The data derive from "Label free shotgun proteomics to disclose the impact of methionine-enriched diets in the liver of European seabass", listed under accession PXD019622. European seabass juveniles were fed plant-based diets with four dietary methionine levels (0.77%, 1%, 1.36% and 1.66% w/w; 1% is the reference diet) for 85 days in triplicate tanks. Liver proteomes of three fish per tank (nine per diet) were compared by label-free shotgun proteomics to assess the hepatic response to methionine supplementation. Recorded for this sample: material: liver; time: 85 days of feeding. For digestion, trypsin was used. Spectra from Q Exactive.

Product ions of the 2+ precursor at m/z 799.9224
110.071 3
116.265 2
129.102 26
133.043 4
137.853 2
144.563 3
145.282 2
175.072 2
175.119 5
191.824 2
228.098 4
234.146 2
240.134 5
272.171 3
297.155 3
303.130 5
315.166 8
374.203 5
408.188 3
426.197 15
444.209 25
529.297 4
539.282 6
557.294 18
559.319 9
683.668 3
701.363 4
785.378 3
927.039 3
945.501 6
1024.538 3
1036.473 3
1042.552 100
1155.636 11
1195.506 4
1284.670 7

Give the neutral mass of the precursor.
Neutral mass: 1597.830 Da; formula: (m/z − 1.00728) × 2.

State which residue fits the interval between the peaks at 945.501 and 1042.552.
Difference 97.051, in line with proline (P) (residue mass 97.053).

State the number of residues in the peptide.
Length: 15 residues.

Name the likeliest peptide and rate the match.
  GEKEIPGLTDSTVPR 0.99

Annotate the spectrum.
175.12 (y1), 272.17 (y2), 297.16 (b3-H2O), 315.17 (b3), 426.20 (b4-H2O), 444.21 (b4), 529.30 (a5), 539.28 (b5-H2O), 557.29 (b5), 559.32 (y5), 945.50 (y9), 1024.54 (y10-H2O), 1042.55 (y10), 1155.64 (y11), 1284.67 (y12)

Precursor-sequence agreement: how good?
The deviation from the calculated m/z of 799.9229 is -0.6 ppm.

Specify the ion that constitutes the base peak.
m/z 1042.552 = y10; the last 10 residues (PGLTDSTVPR), charge 1+.

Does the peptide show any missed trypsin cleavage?
1, after K3.

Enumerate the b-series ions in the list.
b3, b4 and b5.